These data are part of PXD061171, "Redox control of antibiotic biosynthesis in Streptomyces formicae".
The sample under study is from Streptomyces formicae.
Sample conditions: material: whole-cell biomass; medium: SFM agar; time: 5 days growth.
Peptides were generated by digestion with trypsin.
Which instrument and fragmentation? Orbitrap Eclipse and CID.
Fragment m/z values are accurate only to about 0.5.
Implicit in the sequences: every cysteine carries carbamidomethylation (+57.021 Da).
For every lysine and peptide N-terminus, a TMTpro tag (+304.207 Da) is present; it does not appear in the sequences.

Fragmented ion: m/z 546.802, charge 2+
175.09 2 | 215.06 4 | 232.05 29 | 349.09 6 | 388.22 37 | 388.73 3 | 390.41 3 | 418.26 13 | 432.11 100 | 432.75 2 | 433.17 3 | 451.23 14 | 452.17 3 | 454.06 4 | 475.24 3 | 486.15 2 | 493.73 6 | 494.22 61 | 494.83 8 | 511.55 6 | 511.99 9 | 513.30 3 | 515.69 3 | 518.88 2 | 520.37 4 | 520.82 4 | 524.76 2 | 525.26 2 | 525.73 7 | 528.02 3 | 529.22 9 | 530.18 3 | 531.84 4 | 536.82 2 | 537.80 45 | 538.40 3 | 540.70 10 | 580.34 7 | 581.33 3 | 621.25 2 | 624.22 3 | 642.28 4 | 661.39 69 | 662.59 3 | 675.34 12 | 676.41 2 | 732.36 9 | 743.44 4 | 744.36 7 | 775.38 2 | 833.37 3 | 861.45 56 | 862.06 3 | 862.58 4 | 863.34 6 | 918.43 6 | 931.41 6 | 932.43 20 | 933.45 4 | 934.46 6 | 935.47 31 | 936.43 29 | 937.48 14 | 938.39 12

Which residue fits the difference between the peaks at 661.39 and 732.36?
A gap of 70.97 fits alanine (A), residue mass 71.04.

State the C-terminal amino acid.
Arginine [R].

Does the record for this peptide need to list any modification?
No reportable modification.

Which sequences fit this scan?
LGADAEGR (99%)

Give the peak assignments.
y1 at 175.09 | y2-NH3 at 215.06 | y2 at 232.05 | b1 at 418.26 | y4 at 432.11 | b2 at 475.24 | y5-H2O at 529.22 | precursor-H2O^2 at 537.80 | b4 at 661.39 | y7 at 675.34 | y7 iso1 at 676.41 | b5 at 732.36 | b6 at 861.45 | b7 at 918.43

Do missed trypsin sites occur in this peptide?
Missed sites: 0.

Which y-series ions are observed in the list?
y1, y2, y4 and y7.